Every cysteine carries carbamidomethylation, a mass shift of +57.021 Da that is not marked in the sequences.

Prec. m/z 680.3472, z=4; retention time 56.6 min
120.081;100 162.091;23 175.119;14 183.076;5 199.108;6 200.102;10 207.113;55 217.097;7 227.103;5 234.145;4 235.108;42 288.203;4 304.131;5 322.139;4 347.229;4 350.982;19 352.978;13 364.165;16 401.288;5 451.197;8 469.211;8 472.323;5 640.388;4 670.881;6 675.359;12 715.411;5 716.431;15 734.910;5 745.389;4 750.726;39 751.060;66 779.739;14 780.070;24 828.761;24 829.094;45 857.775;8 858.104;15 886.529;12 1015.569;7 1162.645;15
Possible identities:
#1 FSFSPEPTLEDIRRLHAEFAAER (confidence 0.90)
Elemental formula: C122H184N34O37
Calculated monoisotopic mass: 2717.3562 Da
Precursor mass error: +1.3 ppm
Precursor neutral mass: 2717.360 Da
Residues the ladder does not order: P5-E6, P7-D11, I12-E22
Ion assignments: 175.12 is y1 | 734.91 is y12 2+ | 675.36 is y17 3+ | 750.73 is y19 3+ | 779.74 is y20 3+ | 828.76 is y21 3+ | 857.78 is y22 3+ | 235.11 is b2 | 469.21 is b4 | 217.10 is b2-H2O | 364.17 is b3-H2O | 451.20 is b4-H2O | 207.11 is a2 | 199.11 is internal PT | 227.10 is internal PE | 304.13 is internal SFS-H2O | 322.14 is internal SFS | 120.08 is Imm-F | 751.06 is y19 3+ M+1 | 780.07 is y20 3+ M+1 | 829.09 is y21 3+ M+1 | 858.10 is y22 3+ M+1

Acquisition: Species sampled: Homo sapiens. Cleaved with trypsin. Fragment ions were generated by HCD.